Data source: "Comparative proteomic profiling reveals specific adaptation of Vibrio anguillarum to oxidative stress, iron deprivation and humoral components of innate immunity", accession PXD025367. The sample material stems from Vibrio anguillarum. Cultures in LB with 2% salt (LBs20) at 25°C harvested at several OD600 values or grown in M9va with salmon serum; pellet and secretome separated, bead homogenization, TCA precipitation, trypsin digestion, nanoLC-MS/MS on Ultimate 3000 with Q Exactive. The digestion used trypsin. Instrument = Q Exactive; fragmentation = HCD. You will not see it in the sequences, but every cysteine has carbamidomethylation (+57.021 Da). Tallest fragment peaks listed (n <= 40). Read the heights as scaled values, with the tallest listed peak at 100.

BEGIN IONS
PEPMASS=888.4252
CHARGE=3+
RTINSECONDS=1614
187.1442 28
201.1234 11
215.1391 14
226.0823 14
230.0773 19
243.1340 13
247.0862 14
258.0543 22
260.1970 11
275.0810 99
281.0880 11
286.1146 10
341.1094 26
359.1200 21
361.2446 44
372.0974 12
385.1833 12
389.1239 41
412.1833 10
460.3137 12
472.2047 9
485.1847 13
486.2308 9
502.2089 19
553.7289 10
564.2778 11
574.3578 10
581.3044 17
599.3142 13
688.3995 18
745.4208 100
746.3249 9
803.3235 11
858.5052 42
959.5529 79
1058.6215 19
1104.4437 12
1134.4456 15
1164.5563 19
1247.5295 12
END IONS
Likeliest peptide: NCNICSHTFIENDVTIGNNVTIK
Est. probability: 0.99
Alternatives: none found
PTMs: only the fixed ones | Formula: C111H179N33O39S2 | Calculated mass: 2662.2479 Da | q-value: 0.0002
Ions assigned: y7 = 745.4208, b2 = 275.0810, y9 = 959.5529, y3 = 361.2446, y8 = 858.5052, b3 = 389.1239, int. TI-CO = 187.1442, int. END-H2O = 341.1094, b2-NH3 = 258.0543, int. END = 359.1200, y10 = 1058.6215, b4 = 502.2089, int. ND = 230.0773, y6 = 688.3995, b9 = 1134.4456, int. TI = 215.1391, a2 = 247.0862, int. IE = 243.1340, b4-NH3 = 485.1847, int. GNNV = 385.1833, b10 = 1247.5295, y4 = 460.3137, b3-NH3 = 372.0974, y2 = 260.1970, int. VT = 201.1234, b13(2+) = 803.3235, int. GNN = 286.1146, y5 = 574.3578, int. IEND = 472.2047